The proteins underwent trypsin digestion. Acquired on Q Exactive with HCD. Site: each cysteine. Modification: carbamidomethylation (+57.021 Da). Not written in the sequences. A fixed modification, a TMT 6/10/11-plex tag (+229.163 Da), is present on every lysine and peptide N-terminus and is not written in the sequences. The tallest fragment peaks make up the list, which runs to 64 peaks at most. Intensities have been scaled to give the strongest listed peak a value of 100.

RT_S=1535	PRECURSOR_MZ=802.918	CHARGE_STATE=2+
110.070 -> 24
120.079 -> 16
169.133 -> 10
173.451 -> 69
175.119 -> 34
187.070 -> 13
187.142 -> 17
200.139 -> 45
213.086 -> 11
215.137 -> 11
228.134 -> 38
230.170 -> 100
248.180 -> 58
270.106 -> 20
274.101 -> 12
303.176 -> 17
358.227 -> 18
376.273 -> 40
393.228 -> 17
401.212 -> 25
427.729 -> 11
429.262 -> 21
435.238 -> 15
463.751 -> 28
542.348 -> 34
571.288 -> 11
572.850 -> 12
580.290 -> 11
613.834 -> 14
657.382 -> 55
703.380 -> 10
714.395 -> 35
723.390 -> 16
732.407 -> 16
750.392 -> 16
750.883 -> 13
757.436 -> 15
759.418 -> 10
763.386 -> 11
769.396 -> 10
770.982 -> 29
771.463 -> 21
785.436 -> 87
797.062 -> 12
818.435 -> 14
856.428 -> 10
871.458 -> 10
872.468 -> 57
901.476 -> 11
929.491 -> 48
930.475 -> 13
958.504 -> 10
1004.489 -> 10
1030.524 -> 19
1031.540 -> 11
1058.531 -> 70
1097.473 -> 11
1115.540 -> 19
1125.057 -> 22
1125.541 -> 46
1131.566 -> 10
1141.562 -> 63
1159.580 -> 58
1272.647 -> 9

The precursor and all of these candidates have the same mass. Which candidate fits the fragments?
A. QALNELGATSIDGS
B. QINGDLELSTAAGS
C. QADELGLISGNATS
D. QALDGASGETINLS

D; QALDGASGETINLS.

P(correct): 0.99
Peak assignments: tag ion (230.17), int(SGE) (274.10), b1 (358.23), b2 (429.26), b3 (542.35), b4 (657.38), b5 (714.40), a6 (757.44), b6 (785.44), b7 (872.47), b8 (929.49), b9 (1058.53), b10-H2O (1141.56), b10 (1159.58), b11 (1272.65)